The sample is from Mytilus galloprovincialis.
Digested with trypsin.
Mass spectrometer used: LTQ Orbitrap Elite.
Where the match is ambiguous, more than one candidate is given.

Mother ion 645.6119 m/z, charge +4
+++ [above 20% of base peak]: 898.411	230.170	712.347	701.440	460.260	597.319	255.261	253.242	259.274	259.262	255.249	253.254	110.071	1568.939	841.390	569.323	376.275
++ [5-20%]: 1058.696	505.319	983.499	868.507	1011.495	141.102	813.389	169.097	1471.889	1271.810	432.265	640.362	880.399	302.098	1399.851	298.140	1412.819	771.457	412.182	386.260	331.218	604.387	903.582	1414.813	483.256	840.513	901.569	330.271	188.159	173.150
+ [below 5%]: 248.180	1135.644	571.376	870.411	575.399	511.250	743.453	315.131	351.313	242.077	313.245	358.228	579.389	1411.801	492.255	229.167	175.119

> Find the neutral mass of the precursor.
2578.418 Da, i.e. (m/z − 1.00728) × 4.

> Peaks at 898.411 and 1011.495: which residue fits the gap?
The observed gap, 113.084, agrees with the residue mass of leucine or isoleucine (L/I), 113.084.

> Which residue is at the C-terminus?
Residue: lysine (K).

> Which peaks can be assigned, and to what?
immonium H = 110.071, internal-PA-CO = 141.102, internal-PA = 169.097, cleaved tag = 230.170, internal-PAE = 298.140, internal-DEG = 302.098, internal-AEN = 315.131, b1 = 331.218, y1 = 376.275, internal-PAEN = 412.182, a2 = 432.265, b2 = 460.260, y2 = 505.319, internal-PAENV = 511.250, a3 = 569.323, internal-NVK[+229.1629] = 571.376, y6²⁺ = 579.389, b3 = 597.319, y3 = 604.387, y4 = 701.440, b4 = 712.347, a5 = 813.389, b5 = 841.390, internal-PAENVK[+229.1629] = 868.507, a6 = 870.411, b6-H2O = 880.399, b6 = 898.411, a7 = 983.499, b7 = 1011.495, y5 = 1058.696, y7 = 1271.810, y9 = 1471.889, y10 = 1568.939

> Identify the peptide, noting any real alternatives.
{"[+229.1629]-TEHDEGLPAENVK[+229.1629]PVEK[+229.1629]": 0.99}

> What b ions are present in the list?
b1, b2, b3, b4, b5, b6 and b7.

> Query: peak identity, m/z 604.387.
The m/z 604.387 peak is y3, meaning the last 3 residues (VEK), charge 1+.